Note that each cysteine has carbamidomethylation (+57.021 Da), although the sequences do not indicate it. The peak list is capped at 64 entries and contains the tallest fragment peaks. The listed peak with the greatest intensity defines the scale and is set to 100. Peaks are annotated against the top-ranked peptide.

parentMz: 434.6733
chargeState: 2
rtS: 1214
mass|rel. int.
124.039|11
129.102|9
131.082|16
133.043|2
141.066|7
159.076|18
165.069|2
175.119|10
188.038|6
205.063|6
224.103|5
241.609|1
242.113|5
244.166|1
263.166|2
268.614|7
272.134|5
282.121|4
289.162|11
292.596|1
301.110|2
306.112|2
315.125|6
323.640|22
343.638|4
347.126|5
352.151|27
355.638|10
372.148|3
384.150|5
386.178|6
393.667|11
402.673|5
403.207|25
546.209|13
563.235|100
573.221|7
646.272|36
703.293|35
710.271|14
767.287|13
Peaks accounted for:
131.082	a(2)
133.043	immonium C(cam)
141.066	b(2)-H2O
159.076	b(2)
175.119	y(1)
205.063	internal GM(+15.99)
242.113	b(3)-CH4SO
272.134	y(2)-NH3
282.121	y(4) 2+
289.162	y(2)
306.112	b(3)
323.640	y(5)-CH4SO 2+
347.126	y(5)-NH3 2+
352.151	y(6)-CH4SO 2+
355.638	y(5) 2+
384.150	y(6) 2+
386.178	y(3)-NH3
402.673	precursor-CH4SO 2+
403.207	y(3)
546.209	y(4)-NH3
563.235	y(4)
646.272	y(5)-CH4SO
703.293	y(6)-CH4SO
710.271	y(5)
767.287	y(6)
Candidate: TGM(+15.99)CNNR [high]
Chemical formula: C30H53N13O13S2
Mass error: -0.8 ppm
Intensity explained: 84%
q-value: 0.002
Protein: Myeloperoxidase (MPO, P05164)
Residues: 177-183
Protein's organism: Homo sapiens
Neutral mass: 867.332 Da
Cleavage: one end was not made by the enzyme

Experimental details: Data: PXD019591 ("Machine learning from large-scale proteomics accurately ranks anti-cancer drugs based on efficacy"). The biological material was derived from Homo sapiens. Experimental condition: material: cancer cell line. Protein cleavage by trypsin. Mass spectrometer: Q Exactive Plus.